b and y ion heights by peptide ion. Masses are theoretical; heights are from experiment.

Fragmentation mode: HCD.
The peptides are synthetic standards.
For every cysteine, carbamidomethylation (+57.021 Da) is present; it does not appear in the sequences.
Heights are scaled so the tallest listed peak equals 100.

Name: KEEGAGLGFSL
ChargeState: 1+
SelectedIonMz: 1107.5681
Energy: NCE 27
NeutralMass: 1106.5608
mz_values: [219.134, 258.145, 387.187, 423.224, 444.209, 515.246, 572.267, 593.329, 664.366, 685.352, 721.388, 742.373, 850.430, 889.441, 976.473, 979.473]
intensity_values: [4, 7, 5, 5, 5, 45, 22, 10, 7, 97, 21, 37, 20, 100, 62, 10]
ann: ["y2", "b2", "b3", "y4", "b4", "b5", "b6", "y6", "y7", "b7", "y8", "b8", "y9", "b9", "b10", "y10"]

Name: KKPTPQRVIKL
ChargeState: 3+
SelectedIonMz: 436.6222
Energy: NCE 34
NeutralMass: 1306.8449
mz_values: [129.102, 132.102, 257.197, 260.197, 427.285, 468.293, 477.808, 524.835, 526.335, 588.882, 590.382, 628.450, 756.509, 853.562, 954.609, 1051.662]
intensity_values: [100, 14, 15, 14, 49, 1, 10, 8, 50, 3, 14, 1, 1, 38, 5, 2]
ann: ["b2++", "y1", "b2", "y2", "y7++", "b8++", "y8++", "b9++", "y9++", "b10++", "y10++", "y5", "y6", "y7", "y8", "y9"]

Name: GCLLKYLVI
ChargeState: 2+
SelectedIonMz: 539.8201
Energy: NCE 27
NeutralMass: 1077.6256
mz_values: [132.102, 218.059, 231.170, 331.143, 444.228, 572.323, 635.413, 735.386, 748.497, 848.470, 861.581, 947.538]
intensity_values: [71, 39, 40, 36, 14, 13, 13, 26, 13, 100, 12, 65]
ann: ["y1", "b2", "y2", "b3", "b4", "b5", "y5", "b6", "y6", "b7", "y7", "b8"]

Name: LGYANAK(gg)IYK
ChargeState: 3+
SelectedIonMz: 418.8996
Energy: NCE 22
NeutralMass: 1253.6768
mz_values: [147.113, 171.113, 310.176, 333.203, 334.176, 368.721, 405.213, 416.719, 423.260, 425.743, 461.261, 519.256, 542.793, 571.304, 590.293, 665.398, 736.435, 832.431, 850.478, 921.515, 945.515]
intensity_values: [39, 25, 67, 8, 10, 8, 10, 4, 49, 12, 32, 11, 72, 100, 9, 30, 22, 20, 34, 33, 4]
ann: ["y1", "b2", "y2", "y4++", "b3", "y5++", "b4", "b7++", "y3", "y6++", "y7++", "b5", "y8++", "y9++", "b6", "y4", "y5", "b7", "y6", "y7", "b8"]

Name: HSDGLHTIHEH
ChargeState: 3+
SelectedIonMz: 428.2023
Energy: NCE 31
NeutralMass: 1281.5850
mz_values: [156.077, 225.098, 285.119, 318.659, 324.148, 340.125, 374.672, 387.188, 397.147, 431.214, 472.241, 499.744, 510.231, 529.754, 535.262, 564.265, 573.270, 636.310, 647.290, 748.337, 773.369, 861.421]
intensity_values: [100, 13, 22, 3, 21, 6, 14, 10, 10, 3, 6, 13, 42, 2, 10, 23, 17, 24, 5, 3, 4, 9]
ann: ["y1", "b2", "y2", "y5++", "b6++", "b3", "b7++", "y6++", "b4", "b8++", "y8++", "b9++", "b5", "y9++", "y4", "b10++", "y10++", "y5", "b6", "b7", "y6", "b8"]

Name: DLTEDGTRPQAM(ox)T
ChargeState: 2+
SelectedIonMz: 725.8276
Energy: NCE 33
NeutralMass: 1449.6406
mz_values: [120.066, 229.118, 267.101, 330.166, 338.138, 459.209, 466.197, 563.249, 574.235, 592.781, 611.772, 631.257, 719.350, 820.398, 877.420, 888.406, 985.458, 992.447, 1113.517, 1121.489, 1184.554, 1222.537]
intensity_values: [5, 100, 30, 42, 15, 4, 2, 46, 3, 3, 2, 2, 23, 16, 60, 43, 2, 72, 12, 38, 11, 22]
ann: ["y1", "b2", "y2", "b3", "y3", "b4", "y4", "y5", "b5", "b11++", "y11++", "b6", "y6", "y7", "y8", "b8", "b9", "y9", "b10", "y10", "b11", "y11"]